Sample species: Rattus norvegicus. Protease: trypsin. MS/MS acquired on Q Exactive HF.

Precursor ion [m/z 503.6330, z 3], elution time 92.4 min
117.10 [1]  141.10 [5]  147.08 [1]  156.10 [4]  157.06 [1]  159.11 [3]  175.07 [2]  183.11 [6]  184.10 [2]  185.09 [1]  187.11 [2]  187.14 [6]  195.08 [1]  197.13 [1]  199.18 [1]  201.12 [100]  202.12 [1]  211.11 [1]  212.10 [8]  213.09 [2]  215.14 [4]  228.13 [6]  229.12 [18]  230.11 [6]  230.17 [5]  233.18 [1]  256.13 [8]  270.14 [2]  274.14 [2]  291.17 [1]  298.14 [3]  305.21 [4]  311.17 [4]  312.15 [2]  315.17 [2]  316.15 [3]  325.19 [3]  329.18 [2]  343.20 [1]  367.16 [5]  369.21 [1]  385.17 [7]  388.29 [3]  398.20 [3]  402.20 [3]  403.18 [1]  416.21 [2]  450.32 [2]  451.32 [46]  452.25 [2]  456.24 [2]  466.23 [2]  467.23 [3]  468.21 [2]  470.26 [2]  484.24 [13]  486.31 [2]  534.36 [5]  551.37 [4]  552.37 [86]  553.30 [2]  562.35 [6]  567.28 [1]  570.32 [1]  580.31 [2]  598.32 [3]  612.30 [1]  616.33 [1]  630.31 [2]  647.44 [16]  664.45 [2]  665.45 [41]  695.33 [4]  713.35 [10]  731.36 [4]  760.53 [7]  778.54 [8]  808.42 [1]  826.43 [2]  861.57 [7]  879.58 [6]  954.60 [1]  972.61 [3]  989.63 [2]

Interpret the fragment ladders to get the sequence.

Precursor m/z = 503.6330, charge = 3+, neutral mass = 1507.877 Da.

With water plus a proton (19.018) as the starting point, the y ladder from the C-terminus reads:
y1 451.32: +432.30 = K(+304.21)
y2 552.37: +101.05 = T
y3 665.45: +113.08 = L/I
y4 778.54: +113.09 = L/I
y5 879.58: +101.04 = T
Difference between MH+ and the last y ion: 629.30 = a gap, left open

b ladder as read from the N-terminus, with a proton (1.007) as the base:
b2 229.12: +228.11 = a mass that would fit D + L/I, or E + V, or M + P
b3 316.15: +87.03 = S
b4 403.18: +87.03 = S
b6 630.31: +227.13 = a mass that would fit A + R, or L/I + N, or Q + V
b7 731.36: +101.05 = T

These steps get as far as <228.11>SS<227.13>TLLTK(tmtpro), leaving the gaps open. L = Leu or Ile.

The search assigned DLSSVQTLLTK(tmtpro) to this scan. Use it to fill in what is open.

228.11 = DL (calculated 228.111)
227.13 = VQ (calculated 227.127)
The peptide's calculated mass is 1507.878 Da.

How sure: very high, 99%
Fragment assignments:
internal-SS-CO	147.08
internal-SS-H2O	157.06
internal-SV-CO	159.11
internal-SS	175.07
internal-SV	187.11
internal-TL-CO	187.14
internal-TL-H2O	197.13
a2+	201.12
internal-QT-CO	202.12
b2-H2O+	211.11
internal-QT-H2O	212.10
internal-TL	215.14
internal-VQ	228.13
b2+	229.12
internal-QT	230.11
internal-SSV-H2O	256.13
internal-SSV	274.14
b3-H2O+	298.14
cleaved tag	305.21
internal-VQT-H2O	311.17
internal-SVQ	315.17
b3+	316.15
internal-QTL-H2O	325.19
internal-VQT	329.18
internal-QTL	343.20
b4-H2O+	385.17
internal-SSVQ	402.20
b4+	403.18
internal-SVQT	416.21
y1+	451.32
b5-H2O+	484.24
y2-H2O+	534.36
y2+	552.37
b6-H2O+	612.30
b6+	630.31
y3-H2O+	647.44
y3+	665.45
b7-H2O+	713.35
b7+	731.36
y4-H2O+	760.53
y4+	778.54
b8-H2O+	826.43
y5-H2O+	861.57
y5+	879.58
y6-H2O+	989.63